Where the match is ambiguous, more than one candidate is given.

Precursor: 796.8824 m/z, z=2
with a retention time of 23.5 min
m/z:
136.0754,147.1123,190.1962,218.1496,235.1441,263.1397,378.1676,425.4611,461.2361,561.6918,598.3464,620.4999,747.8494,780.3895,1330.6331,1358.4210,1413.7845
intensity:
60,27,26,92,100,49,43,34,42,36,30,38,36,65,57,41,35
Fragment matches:
* 136.0754 = immonium Y
* 147.1123 = y(1)
* 218.1496 = y(2)
* 235.1441 = a(2)
* 263.1397 = b(2)
* 378.1676 = b(3)
* 461.2361 = y(5)
* 780.3895 = y(8)
* 1330.6331 = y(13)
Match: VYDGSYKYGVAGDAK, probability 90%
Mods: none; Molecular formula: C72H105N17O24; Theoretical neutral mass: 1591.7518 Da; Precursor mass error: -1.0 ppm; Bonds covered: 6 of 14; Protein's organism: Flavobacterium johnsoniae; Observed mass: 1591.750 Da; Residues the ladder does not order: V1-Y2, G4-K7, Y8-V10, A11-D13

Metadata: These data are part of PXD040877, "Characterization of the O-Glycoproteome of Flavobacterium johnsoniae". Taxon: Flavobacterium johnsoniae UW101. The sample was digested using trypsin. Data acquired on Orbitrap Fusion Lumos.